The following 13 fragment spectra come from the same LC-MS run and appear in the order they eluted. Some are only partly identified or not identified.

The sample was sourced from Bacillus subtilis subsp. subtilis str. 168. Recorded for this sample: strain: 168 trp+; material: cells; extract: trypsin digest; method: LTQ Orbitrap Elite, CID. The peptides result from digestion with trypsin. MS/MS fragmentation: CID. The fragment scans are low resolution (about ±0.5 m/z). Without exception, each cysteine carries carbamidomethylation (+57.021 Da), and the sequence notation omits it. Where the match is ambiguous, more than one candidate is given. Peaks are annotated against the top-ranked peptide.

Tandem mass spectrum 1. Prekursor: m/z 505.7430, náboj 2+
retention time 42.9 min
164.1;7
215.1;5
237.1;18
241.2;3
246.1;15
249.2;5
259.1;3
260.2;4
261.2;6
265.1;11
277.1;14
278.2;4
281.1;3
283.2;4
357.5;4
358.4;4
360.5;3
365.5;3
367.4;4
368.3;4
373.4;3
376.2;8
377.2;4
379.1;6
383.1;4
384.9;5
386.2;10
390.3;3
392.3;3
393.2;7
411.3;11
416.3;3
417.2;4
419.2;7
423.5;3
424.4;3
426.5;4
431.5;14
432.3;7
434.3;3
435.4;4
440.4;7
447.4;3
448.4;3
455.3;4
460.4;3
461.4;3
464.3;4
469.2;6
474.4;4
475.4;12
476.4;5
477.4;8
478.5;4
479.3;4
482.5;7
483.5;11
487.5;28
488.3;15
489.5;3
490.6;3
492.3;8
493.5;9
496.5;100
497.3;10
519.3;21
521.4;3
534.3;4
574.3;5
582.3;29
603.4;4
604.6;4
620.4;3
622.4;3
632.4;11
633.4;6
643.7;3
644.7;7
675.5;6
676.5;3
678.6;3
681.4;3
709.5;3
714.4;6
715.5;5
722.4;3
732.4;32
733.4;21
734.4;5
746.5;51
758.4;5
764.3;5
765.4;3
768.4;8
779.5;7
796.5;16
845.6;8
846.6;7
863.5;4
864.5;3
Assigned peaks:
390.3 y3 +NEK
519.3 y4 +E
632.4 y5 +L
746.5 y6 +N
265.1 b2 +YT
379.1 b3 +N
492.3 b4 +L
237.1 a2
496.5 p-H2O(2+)
Match: YTNLENEK
Posterior probability: 0.80
Runners-up: none of these 0.20

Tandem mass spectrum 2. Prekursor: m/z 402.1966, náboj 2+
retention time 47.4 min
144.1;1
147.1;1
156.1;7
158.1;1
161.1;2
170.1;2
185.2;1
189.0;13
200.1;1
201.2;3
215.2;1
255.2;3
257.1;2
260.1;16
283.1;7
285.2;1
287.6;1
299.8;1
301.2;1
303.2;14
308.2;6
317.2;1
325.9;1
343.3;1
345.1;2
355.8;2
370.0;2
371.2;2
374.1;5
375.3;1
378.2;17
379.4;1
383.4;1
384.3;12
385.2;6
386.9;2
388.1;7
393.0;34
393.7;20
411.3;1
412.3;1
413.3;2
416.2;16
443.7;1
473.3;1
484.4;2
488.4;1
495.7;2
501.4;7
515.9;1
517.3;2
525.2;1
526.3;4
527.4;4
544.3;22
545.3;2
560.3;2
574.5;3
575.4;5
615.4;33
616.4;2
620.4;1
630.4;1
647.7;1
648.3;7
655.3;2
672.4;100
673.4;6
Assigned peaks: -
Match: unidentified

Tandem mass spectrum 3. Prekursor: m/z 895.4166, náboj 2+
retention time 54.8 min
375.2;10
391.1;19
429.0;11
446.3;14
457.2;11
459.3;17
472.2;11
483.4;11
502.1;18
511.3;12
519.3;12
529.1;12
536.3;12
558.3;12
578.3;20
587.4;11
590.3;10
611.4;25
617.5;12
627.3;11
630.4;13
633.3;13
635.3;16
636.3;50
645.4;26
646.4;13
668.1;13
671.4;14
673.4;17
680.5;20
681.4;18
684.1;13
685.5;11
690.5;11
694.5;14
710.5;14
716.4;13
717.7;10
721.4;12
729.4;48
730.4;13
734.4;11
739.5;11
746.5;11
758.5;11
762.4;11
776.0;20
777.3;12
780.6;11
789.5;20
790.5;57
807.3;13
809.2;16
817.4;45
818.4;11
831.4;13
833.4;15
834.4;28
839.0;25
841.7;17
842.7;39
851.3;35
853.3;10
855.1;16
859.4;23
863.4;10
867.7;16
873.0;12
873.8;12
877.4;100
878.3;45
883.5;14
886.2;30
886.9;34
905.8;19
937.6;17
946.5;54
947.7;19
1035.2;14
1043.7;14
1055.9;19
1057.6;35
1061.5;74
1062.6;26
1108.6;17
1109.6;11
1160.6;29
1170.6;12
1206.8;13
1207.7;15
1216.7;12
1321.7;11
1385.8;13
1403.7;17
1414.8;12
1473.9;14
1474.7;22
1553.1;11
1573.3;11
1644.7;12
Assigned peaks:
446.3 y4
817.4 y7 +KNE
946.5 y8 +E
1061.5 y9 +D
1160.6 y10 +V
1403.7 y12 +DQ
776.0 y13(2+) +F
502.1 b4
630.4 b5 +Q
729.4 b6 +V
558.3 y5-NH3
886.9 p-H2O(2+)
730.4 b6+i
818.4 y7+i
947.7 y8+i
1062.6 y9+i
Match: [Gln->pyro-Glu]-QQFDQVDEKNEEVAK
Posterior probability: 0.80
Runners-up: none of these 0.20

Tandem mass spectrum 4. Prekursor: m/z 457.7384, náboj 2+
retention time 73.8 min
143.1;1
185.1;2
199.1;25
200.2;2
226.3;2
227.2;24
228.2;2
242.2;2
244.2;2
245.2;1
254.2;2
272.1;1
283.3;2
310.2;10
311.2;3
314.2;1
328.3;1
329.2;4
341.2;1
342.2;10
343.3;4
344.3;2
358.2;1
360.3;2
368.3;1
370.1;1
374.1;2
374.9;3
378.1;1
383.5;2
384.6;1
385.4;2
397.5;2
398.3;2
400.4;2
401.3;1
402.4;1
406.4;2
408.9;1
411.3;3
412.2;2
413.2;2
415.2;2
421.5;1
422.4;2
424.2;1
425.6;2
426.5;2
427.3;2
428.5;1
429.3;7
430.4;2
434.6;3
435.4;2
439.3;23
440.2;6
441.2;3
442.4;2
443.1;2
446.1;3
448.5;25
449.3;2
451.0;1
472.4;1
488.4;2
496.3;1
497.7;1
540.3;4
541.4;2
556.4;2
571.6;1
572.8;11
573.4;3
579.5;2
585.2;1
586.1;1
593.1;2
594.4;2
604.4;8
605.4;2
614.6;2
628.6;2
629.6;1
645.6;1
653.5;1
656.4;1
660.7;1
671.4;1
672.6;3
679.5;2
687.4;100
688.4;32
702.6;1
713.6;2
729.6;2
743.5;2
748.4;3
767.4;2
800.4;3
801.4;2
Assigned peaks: -
Match: unknown

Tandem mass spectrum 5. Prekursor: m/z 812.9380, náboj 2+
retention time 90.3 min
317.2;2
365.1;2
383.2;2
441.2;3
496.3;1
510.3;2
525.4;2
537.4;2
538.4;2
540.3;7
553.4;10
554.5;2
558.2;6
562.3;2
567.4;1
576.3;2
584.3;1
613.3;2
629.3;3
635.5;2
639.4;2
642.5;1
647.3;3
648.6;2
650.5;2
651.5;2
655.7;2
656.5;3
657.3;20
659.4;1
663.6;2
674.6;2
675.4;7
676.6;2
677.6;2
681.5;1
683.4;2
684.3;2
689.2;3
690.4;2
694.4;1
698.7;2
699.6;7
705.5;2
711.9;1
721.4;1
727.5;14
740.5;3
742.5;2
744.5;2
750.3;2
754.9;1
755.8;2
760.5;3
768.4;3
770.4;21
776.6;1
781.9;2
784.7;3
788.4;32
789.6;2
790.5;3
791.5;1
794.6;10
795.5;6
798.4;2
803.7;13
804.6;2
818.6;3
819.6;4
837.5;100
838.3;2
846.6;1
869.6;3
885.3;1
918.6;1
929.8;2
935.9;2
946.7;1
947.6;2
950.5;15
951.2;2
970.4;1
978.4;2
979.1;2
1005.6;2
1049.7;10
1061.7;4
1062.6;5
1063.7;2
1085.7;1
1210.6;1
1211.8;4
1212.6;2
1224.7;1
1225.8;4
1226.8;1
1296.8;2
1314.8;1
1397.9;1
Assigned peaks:
740.5 y7
837.5 y8 +P
950.5 y9 +I
1049.7 y10 +V
525.4 y10(2+)
576.3 b5
675.4 b6 +V
788.4 b7 +I
819.6 y8-H2O
558.2 b5-H2O
657.3 b6-H2O
770.4 b7-H2O
1061.7 b10-H2O
1062.6 b10-NH3
647.3 a6
760.5 a7
803.7 p-H2O(2+)
676.6 b6+i
789.6 b7+i
838.3 y8+i
1063.7 b10-NH3+i
Match: EPYSVVIPPPNVTGR
Posterior probability: 0.85
Runners-up: none of these 0.15

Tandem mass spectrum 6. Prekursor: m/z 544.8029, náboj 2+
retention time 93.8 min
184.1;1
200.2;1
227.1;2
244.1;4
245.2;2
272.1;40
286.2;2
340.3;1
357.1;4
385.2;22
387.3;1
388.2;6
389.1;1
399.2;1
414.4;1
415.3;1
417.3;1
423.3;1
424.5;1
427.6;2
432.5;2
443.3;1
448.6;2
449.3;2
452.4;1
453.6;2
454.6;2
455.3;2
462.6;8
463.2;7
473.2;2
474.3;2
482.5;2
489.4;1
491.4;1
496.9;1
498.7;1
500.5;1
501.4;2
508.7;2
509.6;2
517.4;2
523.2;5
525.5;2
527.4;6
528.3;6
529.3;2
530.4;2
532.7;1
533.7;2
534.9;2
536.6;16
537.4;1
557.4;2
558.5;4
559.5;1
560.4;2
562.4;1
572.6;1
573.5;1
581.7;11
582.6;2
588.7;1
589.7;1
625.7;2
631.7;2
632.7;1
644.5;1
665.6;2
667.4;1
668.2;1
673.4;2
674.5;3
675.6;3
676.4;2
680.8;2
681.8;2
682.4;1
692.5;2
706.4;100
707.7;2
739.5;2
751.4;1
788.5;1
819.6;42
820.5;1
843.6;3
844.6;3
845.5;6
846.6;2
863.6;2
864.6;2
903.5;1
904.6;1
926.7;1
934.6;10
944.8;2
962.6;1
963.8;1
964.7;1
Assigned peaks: -
Match: no peptide assigned

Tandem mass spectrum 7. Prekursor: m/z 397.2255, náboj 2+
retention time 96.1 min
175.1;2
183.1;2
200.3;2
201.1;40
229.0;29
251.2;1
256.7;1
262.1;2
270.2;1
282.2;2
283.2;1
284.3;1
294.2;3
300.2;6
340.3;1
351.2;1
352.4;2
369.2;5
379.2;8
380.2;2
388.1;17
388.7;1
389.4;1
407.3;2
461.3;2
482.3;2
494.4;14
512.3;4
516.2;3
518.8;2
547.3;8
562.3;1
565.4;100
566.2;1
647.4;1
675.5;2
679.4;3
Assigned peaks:
294.2 y2 +FK
494.4 y4 +SI
565.4 y5 +A
229.0 b2 +DL
300.2 b3 +A
547.3 y5-H2O
282.2 b3-H2O
369.2 b4-H2O
201.1 a2
388.1 p-H2O(2+)
566.2 y5+i
Match: DLASIFK
Posterior probability: 0.85
Runners-up: none of these 0.15

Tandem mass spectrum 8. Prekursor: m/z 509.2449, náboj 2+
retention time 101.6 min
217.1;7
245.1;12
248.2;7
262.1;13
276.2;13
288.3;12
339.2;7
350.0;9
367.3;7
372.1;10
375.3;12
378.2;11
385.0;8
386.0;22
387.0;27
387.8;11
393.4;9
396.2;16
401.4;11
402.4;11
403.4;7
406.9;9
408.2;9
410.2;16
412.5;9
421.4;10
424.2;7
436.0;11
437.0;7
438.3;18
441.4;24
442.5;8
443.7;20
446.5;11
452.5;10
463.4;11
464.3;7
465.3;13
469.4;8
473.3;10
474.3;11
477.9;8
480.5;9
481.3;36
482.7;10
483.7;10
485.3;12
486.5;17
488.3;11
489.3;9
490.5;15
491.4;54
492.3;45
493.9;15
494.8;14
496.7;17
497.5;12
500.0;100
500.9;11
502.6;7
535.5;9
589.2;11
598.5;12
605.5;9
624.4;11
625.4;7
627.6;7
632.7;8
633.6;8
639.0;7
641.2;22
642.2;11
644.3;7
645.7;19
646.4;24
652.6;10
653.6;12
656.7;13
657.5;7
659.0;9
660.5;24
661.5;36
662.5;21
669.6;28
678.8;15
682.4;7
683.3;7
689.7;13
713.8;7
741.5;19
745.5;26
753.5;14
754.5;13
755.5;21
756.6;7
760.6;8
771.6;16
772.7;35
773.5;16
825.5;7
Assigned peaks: -
Match: not identified

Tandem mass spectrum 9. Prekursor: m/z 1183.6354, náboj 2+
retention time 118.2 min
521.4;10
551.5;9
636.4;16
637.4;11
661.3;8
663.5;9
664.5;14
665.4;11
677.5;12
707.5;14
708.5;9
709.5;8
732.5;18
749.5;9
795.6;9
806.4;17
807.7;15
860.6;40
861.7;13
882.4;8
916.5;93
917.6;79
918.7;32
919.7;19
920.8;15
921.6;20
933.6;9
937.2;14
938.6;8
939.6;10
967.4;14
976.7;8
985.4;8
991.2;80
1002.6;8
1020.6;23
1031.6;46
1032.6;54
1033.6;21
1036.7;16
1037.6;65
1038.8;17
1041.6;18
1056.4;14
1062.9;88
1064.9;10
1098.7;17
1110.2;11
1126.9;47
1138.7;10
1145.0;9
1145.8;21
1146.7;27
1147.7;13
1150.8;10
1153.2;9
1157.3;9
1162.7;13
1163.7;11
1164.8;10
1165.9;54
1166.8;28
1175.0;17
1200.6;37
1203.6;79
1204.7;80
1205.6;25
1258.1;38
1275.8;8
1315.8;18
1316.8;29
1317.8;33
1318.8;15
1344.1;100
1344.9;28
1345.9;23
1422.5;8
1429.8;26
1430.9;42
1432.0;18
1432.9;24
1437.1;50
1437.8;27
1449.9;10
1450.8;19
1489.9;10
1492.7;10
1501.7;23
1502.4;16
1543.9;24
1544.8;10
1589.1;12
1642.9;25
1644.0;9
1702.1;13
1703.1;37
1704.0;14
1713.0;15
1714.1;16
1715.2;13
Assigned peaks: -
Match: none found

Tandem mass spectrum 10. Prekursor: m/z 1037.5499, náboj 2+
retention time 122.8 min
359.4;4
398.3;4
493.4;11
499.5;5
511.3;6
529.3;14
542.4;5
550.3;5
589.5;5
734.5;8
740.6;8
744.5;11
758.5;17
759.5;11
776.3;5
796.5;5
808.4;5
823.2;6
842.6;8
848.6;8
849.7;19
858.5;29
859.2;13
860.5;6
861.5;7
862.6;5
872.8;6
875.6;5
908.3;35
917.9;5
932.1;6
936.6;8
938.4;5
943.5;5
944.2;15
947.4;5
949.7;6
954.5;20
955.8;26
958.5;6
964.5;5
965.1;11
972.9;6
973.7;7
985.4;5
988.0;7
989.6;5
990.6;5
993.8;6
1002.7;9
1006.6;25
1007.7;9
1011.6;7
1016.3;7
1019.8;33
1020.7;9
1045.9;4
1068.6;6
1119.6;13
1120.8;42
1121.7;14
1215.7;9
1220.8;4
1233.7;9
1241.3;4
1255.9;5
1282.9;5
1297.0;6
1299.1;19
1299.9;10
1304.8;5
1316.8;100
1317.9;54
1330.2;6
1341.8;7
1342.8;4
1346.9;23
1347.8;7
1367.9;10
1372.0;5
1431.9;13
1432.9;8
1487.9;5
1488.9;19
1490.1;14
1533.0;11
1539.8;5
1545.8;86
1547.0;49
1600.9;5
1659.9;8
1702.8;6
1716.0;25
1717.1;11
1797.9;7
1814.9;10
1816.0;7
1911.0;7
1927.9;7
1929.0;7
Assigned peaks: -
Match: none found

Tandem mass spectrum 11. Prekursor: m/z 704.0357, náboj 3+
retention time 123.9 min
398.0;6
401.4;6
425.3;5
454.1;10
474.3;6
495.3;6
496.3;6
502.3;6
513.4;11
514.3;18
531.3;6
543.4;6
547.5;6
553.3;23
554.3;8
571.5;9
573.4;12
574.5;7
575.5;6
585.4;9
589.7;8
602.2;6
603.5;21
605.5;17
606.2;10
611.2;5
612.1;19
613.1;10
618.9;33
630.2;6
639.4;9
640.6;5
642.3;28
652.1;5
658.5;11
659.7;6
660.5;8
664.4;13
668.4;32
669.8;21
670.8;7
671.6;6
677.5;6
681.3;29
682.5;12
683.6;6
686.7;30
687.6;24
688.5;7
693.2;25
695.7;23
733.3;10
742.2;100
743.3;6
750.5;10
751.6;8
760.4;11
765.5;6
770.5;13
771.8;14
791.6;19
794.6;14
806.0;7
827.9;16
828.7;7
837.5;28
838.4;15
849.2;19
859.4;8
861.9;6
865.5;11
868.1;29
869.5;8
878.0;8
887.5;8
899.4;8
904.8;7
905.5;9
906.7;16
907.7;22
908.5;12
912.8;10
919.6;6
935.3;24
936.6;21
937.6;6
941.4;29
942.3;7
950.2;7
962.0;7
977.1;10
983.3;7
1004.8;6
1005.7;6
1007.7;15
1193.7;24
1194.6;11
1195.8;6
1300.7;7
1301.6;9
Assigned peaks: -
Match: no confident match

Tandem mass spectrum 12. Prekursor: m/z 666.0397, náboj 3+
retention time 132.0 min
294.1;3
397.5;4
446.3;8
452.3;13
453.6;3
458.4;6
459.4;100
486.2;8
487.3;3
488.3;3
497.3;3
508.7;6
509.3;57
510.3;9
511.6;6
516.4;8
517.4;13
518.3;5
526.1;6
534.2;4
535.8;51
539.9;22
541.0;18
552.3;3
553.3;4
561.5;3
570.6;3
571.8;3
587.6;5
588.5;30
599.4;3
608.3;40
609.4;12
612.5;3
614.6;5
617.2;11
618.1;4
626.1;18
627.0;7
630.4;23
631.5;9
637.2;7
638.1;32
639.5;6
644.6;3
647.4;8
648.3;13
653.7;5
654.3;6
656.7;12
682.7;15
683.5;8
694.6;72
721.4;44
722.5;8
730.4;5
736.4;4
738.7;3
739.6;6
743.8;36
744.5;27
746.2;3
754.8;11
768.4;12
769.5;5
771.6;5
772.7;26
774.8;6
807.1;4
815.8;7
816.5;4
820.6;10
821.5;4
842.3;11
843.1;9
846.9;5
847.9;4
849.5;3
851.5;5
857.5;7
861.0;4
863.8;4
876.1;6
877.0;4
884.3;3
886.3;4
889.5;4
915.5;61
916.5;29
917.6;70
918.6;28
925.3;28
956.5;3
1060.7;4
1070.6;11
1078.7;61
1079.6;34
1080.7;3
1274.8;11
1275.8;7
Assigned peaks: -
Match: unknown

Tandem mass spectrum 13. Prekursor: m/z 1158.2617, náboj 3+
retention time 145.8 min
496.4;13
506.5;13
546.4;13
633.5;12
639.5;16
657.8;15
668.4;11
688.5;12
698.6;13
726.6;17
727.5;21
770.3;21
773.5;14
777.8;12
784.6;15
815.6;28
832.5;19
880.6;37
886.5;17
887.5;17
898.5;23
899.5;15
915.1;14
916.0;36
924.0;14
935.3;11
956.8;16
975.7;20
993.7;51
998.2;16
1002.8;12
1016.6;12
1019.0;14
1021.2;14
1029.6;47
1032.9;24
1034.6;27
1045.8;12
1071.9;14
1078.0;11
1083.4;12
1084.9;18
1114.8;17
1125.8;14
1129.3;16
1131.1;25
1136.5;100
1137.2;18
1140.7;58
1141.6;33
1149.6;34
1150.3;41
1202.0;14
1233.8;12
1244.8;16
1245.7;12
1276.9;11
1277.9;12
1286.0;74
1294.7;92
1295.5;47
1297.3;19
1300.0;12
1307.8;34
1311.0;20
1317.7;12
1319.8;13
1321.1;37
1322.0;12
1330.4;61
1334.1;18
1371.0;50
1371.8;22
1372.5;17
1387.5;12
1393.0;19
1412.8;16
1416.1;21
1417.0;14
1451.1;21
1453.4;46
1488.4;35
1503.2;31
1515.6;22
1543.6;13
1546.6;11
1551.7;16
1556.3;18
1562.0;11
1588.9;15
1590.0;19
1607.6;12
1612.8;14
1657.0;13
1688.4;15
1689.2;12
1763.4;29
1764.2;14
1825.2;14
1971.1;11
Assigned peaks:
832.5 y8
1034.6 y10 +AM
1244.8 y12 +PL
1416.1 y14 +GN
1503.2 y15 +S
887.5 y18(2+) +GTL
1294.7 y26(2+)
886.5 b8
1971.1 b19
1029.6 b20(2+) +S
1607.6 b32(2+)
1016.6 y10-H2O
1319.8 b13-H2O
815.6 b7 or y8-NH3
1321.1 b26(2+) or y27-H2O(2+)
1417.0 y14+i
Match: AEIMEQIAPSGPIYQAGTLSGNPLAMTAGLETLK
Posterior probability: 0.90